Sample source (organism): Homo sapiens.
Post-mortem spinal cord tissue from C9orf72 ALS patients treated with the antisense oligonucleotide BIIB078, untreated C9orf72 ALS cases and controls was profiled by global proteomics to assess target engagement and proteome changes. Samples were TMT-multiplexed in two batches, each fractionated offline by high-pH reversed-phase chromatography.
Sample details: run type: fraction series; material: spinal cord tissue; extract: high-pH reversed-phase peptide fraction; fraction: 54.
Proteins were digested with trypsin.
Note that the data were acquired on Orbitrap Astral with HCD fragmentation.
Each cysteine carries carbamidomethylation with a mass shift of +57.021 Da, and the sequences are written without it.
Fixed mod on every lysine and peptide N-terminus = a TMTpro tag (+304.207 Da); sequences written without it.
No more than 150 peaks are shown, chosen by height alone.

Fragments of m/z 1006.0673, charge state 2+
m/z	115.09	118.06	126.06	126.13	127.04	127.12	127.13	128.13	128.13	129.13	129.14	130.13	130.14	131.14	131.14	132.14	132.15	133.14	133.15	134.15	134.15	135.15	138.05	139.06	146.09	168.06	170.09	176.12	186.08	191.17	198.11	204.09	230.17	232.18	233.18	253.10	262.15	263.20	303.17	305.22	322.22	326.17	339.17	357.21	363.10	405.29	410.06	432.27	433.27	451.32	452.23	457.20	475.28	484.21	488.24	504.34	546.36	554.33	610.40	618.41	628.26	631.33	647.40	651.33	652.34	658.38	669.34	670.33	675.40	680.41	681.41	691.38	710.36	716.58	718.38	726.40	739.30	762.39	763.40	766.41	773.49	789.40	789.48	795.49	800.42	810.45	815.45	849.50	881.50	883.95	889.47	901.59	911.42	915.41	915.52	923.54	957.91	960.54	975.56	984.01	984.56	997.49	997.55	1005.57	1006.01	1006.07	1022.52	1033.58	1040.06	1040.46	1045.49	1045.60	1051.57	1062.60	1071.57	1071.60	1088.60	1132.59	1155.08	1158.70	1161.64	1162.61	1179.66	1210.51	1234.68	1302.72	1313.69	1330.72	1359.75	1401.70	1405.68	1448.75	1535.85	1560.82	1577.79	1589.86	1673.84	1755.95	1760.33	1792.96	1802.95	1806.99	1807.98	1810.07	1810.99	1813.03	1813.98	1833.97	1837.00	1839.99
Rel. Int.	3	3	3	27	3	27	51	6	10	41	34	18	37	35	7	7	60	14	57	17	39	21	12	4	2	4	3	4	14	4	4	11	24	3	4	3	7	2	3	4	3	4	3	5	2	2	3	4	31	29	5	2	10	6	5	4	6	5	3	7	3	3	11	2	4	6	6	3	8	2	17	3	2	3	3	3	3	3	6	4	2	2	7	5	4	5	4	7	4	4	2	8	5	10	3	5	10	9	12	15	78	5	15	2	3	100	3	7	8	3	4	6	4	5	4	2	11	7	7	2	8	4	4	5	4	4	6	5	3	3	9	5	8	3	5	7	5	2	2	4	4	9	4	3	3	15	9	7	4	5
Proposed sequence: QLER(cit)QQLETEK
Conf.: 90%
Modified residues: citrullination on R4; Elemental formula: C74[13C]14H149N19[15N]4O29; Precursor error: -2.1 ppm; Explained intensity: 57%; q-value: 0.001; Protein match: Ezrin (EZR, P15311); Position in protein: 317-327; Species: Homo sapiens; Neutral mass: 2010.120 Da
Assignments:
- y1, 451.32
- y3, 681.41
- y4, 810.45
- y5, 923.54
- y7, 1179.66
- b1, 433.27
- b2, 546.36
- b3, 675.40
- b5, 960.54
- b6, 1088.60
- b8, 1330.72
- b10, 1560.82
- y6-H2O, 1033.58
- y7-H2O, 1161.64
- y7-NH3, 1162.61
- y9-NH3, 1448.75
- b3-NH3, 658.38
- b4-NH3, 815.45
- b6-NH3, 1071.57
- b8-NH3, 1313.69
- a3, 647.40
- a8, 1302.72
- prec-NH3++, 997.55
- prec++, 1006.07
- whole tag, 305.22
- reporter ion, 126.13
- reporter ion, 127.12
- reporter ion, 127.13
- reporter ion, 128.13
- reporter ion, 128.13
- reporter ion, 129.13
- reporter ion, 129.14
- reporter ion, 130.13
- reporter ion, 130.14
- reporter ion, 131.14
- reporter ion, 131.14
- reporter ion, 132.14
- reporter ion, 132.15
- reporter ion, 133.14
- reporter ion, 133.15
- reporter ion, 134.15
- reporter ion, 134.15
- reporter ion, 135.15